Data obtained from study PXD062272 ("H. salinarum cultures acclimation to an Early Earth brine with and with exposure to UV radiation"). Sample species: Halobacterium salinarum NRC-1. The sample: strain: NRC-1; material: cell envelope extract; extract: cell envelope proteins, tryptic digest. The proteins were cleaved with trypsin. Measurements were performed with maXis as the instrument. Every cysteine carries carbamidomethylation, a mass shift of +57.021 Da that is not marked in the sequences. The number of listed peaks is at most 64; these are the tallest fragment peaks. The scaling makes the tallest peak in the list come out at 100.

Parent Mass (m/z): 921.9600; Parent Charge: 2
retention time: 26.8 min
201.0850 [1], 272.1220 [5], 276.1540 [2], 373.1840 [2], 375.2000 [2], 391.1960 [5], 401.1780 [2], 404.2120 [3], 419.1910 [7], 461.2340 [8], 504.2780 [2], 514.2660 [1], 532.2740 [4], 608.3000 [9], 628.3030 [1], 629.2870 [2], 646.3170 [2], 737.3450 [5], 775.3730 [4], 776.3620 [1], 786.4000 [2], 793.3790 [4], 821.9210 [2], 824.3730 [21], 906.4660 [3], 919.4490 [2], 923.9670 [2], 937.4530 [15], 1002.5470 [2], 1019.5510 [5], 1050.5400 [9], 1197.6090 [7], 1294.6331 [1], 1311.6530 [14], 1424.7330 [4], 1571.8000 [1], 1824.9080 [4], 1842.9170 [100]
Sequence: EAAFINFLLSEFGQEK [confident]
PTMs: none
Error: -7.9 ppm
Matched intensity: 96%
Observed mass: 1841.905 Da
Identified fragments:
m/z 201.0850: b2
m/z 272.1220: b3
m/z 276.1540: y2
m/z 375.2000: int FIN
m/z 391.1960: a4
m/z 401.1780: b4-H2O
m/z 404.2120: y3
m/z 419.1910: b4
m/z 461.2340: y4
m/z 504.2780: a5
m/z 514.2660: b5-H2O
m/z 532.2740: b5
m/z 608.3000: y5
m/z 628.3030: b6-H2O
m/z 629.2870: b6-NH3
m/z 646.3170: b6
m/z 737.3450: y6
m/z 775.3730: b7-H2O
m/z 776.3620: b7-NH3
m/z 786.4000: y13(2+)
m/z 793.3790: b7
m/z 821.9210: y14(2+)
m/z 824.3730: y7
m/z 906.4660: b8
m/z 919.4490: y8-H2O
m/z 937.4530: y8
m/z 1019.5510: b9
m/z 1050.5400: y9
m/z 1197.6090: y10
m/z 1294.6331: y11-NH3
m/z 1311.6530: y11
m/z 1424.7330: y12
m/z 1571.8000: y13
m/z 1842.9170: prec